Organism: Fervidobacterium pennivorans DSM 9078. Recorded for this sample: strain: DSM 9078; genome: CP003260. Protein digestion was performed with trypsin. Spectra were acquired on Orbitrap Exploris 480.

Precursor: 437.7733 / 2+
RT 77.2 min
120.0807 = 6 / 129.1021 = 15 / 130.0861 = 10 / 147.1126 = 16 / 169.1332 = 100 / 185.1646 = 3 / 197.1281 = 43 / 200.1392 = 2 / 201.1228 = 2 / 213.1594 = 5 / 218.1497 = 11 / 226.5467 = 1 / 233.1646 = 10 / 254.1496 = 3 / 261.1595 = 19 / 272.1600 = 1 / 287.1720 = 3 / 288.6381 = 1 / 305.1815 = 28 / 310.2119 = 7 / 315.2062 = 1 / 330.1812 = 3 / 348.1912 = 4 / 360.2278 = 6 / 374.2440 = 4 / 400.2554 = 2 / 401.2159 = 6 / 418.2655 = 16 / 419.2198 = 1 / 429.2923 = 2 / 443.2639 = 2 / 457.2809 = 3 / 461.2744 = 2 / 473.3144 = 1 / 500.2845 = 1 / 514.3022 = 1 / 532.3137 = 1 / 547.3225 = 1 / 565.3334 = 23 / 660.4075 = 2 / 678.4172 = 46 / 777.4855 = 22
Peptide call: PVIFLSAK (prob. 0.99)
PTMs: none | Molecular formula: C43H71N9O10 | Mass error: -0.4 ppm | Backbone bonds with an ion: 7 of 7 | Peptide ends: one end was not made by the enzyme | Order not shown by the fragments: none
Fragment annotation: 120.08 -> immonium F, 129.10 -> y1-H2O, 130.09 -> y1-NH3, 147.11 -> y1, 169.13 -> a2, 185.16 -> internal VI-CO, 197.13 -> b2, 200.14 -> y2-H2O, 201.12 -> y2-NH3, 213.16 -> internal VI, 218.15 -> y2, 233.16 -> internal IF-CO, 254.15 -> internal LSA-H2O, 261.16 -> internal IF, 272.16 -> internal LSA, 287.17 -> y3-H2O, 305.18 -> y3, 310.21 -> b3, 330.18 -> internal FLS-H2O, 348.19 -> internal FLS, 360.23 -> internal VIF, 374.24 -> internal IFL, 400.26 -> y4-H2O, 418.27 -> y4, 457.28 -> b4, 461.27 -> internal IFLS, 473.31 -> internal VIFL, 547.32 -> y5-H2O, 565.33 -> y5, 660.41 -> y6-H2O, 678.42 -> y6, 777.49 -> y7